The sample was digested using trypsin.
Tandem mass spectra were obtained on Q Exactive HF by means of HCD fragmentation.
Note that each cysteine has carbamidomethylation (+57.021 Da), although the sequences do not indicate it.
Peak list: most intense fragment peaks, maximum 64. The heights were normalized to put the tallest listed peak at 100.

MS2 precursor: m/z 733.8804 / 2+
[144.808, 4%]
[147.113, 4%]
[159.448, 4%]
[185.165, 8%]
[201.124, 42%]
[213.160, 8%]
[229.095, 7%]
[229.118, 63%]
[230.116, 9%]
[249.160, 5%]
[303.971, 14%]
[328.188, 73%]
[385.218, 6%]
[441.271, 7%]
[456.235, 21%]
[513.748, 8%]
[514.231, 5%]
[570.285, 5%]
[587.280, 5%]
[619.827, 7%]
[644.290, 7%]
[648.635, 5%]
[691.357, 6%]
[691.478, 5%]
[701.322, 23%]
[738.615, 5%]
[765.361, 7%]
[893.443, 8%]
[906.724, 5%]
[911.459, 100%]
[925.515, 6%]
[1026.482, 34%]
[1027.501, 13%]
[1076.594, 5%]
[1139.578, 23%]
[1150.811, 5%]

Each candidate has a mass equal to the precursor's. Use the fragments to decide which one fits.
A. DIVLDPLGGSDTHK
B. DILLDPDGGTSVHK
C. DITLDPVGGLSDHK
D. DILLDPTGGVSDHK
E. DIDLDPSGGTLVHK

Final answer: A, DIVLDPLGGSDTHK. The number of matched b and y ions is 15 for A, 3 for B, 3 for C, 3 for D and 3 for E.

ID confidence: confident, 99%
Peak assignments: 147.113: y1; 185.165: int. IV-CO; 201.124: a2; 213.160: int. IV; 229.118: b2; 328.188: b3; 385.218: y3; 441.271: b4; 456.235: y9^2+; 513.748: y10^2+; 570.285: y11^2+; 587.280: y5; 619.827: y12^2+; 644.290: y6; 701.322: y7; 893.443: y9-H2O; 911.459: y9; 1026.482: y10; 1139.578: y11